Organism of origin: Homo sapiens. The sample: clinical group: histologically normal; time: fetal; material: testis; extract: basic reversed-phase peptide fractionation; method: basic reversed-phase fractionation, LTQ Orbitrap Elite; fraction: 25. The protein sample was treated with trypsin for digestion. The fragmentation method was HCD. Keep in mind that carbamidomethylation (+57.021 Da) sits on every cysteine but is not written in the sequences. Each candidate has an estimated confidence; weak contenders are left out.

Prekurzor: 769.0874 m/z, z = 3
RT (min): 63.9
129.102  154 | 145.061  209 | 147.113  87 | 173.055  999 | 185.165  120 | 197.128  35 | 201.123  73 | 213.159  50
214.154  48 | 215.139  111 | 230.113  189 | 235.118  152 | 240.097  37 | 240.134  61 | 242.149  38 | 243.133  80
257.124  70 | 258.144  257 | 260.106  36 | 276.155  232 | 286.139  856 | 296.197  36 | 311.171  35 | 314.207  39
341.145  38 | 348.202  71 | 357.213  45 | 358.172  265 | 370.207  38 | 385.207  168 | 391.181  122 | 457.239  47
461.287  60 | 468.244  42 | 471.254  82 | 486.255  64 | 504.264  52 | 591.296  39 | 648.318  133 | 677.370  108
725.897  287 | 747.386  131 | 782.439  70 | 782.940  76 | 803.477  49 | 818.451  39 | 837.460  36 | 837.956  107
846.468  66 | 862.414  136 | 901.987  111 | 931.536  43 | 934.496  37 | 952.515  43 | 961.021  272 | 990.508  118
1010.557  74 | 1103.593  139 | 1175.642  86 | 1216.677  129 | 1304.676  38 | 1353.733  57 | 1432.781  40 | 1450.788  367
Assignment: [+43.0058]-ELVTQQLPHLLKDVGSLDEK (prob. 99%)
Calculated monoisotopic mass: 2304.2325 Da; Intensity explained: 91%; From protein: Protein S100-A13 (S100A13, Q99584); Location: 40-59; Species: Homo sapiens; Neutral mass: 2304.240 Da
Annotated peaks: y1-H2O (129.102) | a1 (145.061) | y1 (147.113) | b1 (173.055) | int. LV-CO (185.165) | int. VT (201.123) | int. LV (213.159) | int. QL-CO (214.154) | int. TQ (230.113) | int. PH (235.118) | int. QL (242.149) | int. QQ (257.124) | a2 (258.144) | y2 (276.155) | b2 (286.139) | int. LVT-H2O (296.197) | int. LVT (314.207) | int. LPH (348.202) | a3 (357.213) | int. TQQ (358.172) | int. QQL (370.207) | b3 (385.207) | y3 (391.181) | int. VTQQ (457.239) | int. LPHL (461.287) | b4-H2O (468.244) | int. TQQL (471.254) | b4 (486.255) | y4 (504.264) | y5 (591.296) | y6 (648.318) | y12++ (677.370) | y13++ (725.897) | y7 (747.386) | y14++ (782.439) | y14++ 13C (782.940) | y15-NH3++ (837.956) | y15++ (846.468) | y8 (862.414) | y16-NH3++ (901.987) | b8-H2O (934.496) | b8 (952.515) | y17++ (961.021) | y9 (990.508) | y18++ (1010.557) | y10 (1103.593) | y11 (1216.677) | y12 (1353.733) | y13-H2O (1432.781) | y13 (1450.788)